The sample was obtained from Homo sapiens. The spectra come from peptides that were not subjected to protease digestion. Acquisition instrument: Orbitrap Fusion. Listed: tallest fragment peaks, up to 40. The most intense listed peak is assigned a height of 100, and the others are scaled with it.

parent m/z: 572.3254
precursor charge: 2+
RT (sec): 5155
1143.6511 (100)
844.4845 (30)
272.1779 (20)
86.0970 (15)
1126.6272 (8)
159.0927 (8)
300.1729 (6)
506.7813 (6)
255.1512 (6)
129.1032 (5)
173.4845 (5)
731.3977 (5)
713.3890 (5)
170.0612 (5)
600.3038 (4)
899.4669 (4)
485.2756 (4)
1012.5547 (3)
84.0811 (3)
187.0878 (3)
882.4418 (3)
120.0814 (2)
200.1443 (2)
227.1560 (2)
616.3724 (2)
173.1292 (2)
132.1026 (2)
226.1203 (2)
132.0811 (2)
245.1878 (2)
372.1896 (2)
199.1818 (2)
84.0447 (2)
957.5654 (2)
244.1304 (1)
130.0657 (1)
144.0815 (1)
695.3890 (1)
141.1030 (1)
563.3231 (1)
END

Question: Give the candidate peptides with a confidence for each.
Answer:
1) WILDKQDLL 99%

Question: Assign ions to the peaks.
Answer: y1 (132.1026), y2 (245.1878), y5 (616.3724), y6 (731.3977), y7 (844.4845), y8 (957.5654), b2 (300.1729), b7 (899.4669), b8 (1012.5547), b8^2+ (506.7813), y6-H2O (713.3890), b7-NH3 (882.4418), a2 (272.1779), precursor-H2O^2+ (563.3231), precursor (1143.6511), internal DK (244.1304), internal DKQ (372.1896), internal LDKQ (485.2756), Imm-Q-NH3 (84.0447), Imm-K-NH3 (84.0811), Imm-L/I (86.0970), Imm-W (159.0927)

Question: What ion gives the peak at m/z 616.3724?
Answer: The ion y5 accounts for m/z 616.3724: the last 5 residues (KQDLL), charge 1+.